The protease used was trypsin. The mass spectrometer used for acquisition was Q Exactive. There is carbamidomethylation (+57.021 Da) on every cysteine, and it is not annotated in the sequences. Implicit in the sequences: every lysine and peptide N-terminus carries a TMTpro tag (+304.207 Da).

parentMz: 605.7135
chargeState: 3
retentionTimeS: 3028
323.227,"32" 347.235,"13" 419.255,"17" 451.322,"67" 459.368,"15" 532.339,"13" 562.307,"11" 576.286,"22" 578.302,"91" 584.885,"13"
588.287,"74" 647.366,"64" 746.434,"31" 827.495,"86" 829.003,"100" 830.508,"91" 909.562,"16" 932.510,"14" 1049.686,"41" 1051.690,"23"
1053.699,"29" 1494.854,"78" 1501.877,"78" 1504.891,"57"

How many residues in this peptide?
The peptide has 7 residues.

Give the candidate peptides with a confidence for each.
NIDVWKK
Confidence: 99%

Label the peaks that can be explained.
419.255 → b1
451.322 → y1
532.339 → b2
584.885 → y4^2
647.366 → b3
746.434 → b4
932.510 → b5
1051.690 → y3-H2O

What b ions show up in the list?
b1, b2, b3, b4 and b5.

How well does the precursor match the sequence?
Error -2.7 ppm vs. calculated m/z 605.7151.